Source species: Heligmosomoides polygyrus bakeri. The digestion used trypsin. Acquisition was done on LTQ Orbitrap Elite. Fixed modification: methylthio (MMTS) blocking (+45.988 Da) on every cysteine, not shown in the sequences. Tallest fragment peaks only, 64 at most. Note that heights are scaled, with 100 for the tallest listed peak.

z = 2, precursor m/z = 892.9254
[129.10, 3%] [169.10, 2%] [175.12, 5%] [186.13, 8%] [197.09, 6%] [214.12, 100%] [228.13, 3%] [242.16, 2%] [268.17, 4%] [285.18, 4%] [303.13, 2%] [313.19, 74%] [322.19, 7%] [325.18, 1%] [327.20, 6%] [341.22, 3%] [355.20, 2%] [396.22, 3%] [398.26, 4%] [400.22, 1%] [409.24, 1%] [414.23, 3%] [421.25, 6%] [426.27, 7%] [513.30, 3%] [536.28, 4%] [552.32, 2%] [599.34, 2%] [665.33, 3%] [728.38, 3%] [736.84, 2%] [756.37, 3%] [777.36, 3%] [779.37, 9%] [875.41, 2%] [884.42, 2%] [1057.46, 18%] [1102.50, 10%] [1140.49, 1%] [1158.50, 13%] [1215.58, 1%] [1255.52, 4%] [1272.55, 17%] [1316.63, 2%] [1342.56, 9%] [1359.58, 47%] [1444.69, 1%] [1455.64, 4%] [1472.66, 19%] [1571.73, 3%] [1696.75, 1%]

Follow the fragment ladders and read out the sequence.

Charge 2+ and m/z 892.9254 put the neutral mass of the precursor at 1783.836 Da.

In the y series, reading runs from the C-terminus and begins at water plus a proton (19.018):
y1 175.12: +156.10 = R
y2 322.19: +147.07 = F
y3 421.25: +99.06 = V
y4 536.28: +115.03 = D
y6 779.37: +243.09 = tentatively D + Q, or E + N, or G + W, order unknown
y8 1057.46: +278.09 = tentatively D + Y, or F + M, or M + M(+15.99), order unknown
y9 1158.50: +101.04 = T
y10 1272.55: +114.05 = N
y11 1359.58: +87.03 = S
y12 1472.66: +113.08 = L/I
y13 1571.73: +99.07 = V
Remaining mass between the last y ion and MH+: 213.11 = tentatively G + R, or N + V, order unknown

b series, N-terminal end first, starting from the mass of a proton (1.007):
b2 214.12: +213.11 = tentatively G + R, or N + V, order unknown
b3 313.19: +99.07 = V
b4 426.27: +113.08 = L/I
b5 513.30: +87.03 = S

Result: <213.11>VLSNT<278.09><243.09>DVFR, incomplete where a mass is shown. L = Leu or Ile.

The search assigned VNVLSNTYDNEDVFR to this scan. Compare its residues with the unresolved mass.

The gap of 213.11 is VN, calculated 213.111.
The gap of 278.09 is YD, calculated 278.090.
The gap of 243.09 is NE, calculated 243.086.
The peptide's calculated mass is 1783.838 Da.

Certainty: very high, 99%
Assignments:
- b2, 214.12
- b3, 313.19
- y11, 1359.58
- y12, 1472.66
- y8, 1057.46
- y10, 1272.55
- y9, 1158.50
- y11-NH3, 1342.56
- y6, 779.37
- a2, 186.13
- y2, 322.19
- b4, 426.27
- y3, 421.25
- int. NVL, 327.20
- b2-NH3, 197.09
- y1, 175.12
- y4, 536.28
- y12-NH3, 1455.64
- y10-NH3, 1255.52
- y13, 1571.73
- b5, 513.30
- int. NVLS, 414.23
- y13-H2O^2, 777.36
- int. SNT, 303.13
- y12^2, 736.84
- y9-H2O, 1140.49
- b4-NH3, 409.24